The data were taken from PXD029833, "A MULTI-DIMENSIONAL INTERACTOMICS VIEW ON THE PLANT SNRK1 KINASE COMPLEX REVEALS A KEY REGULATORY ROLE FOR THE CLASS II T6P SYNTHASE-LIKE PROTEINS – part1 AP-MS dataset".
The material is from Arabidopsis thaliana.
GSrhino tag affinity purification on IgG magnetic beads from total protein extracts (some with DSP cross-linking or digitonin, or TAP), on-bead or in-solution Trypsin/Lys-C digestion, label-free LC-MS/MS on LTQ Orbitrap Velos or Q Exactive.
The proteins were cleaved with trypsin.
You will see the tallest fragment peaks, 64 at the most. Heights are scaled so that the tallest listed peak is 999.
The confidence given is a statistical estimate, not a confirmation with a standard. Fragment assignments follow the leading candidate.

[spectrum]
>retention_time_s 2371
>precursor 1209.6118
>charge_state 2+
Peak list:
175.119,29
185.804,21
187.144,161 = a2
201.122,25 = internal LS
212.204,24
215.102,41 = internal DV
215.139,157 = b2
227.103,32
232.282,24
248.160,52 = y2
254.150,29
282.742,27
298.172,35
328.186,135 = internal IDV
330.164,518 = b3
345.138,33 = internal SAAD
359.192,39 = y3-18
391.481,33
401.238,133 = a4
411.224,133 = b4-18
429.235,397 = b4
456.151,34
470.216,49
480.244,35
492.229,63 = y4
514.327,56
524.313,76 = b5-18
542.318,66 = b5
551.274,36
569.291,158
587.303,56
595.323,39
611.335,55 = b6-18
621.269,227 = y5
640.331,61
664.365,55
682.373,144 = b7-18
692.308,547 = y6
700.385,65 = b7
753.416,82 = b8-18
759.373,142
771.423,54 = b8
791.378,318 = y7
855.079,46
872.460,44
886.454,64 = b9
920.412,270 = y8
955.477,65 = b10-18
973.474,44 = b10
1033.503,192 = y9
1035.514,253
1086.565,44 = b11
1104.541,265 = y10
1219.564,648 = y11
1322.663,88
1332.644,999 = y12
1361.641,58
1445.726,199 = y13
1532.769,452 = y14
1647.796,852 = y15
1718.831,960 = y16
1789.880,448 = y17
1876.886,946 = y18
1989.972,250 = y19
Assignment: TIDVLSAADSIIDALEVAEDETK (firm)
Mods: none; Elemental formula: C103H172N24O42; Calculated mass: 2417.2061 Da; Bond coverage: 19 of 22; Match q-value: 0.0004; Stretches of unproven order: T1-I2, D20-E21, T22-K23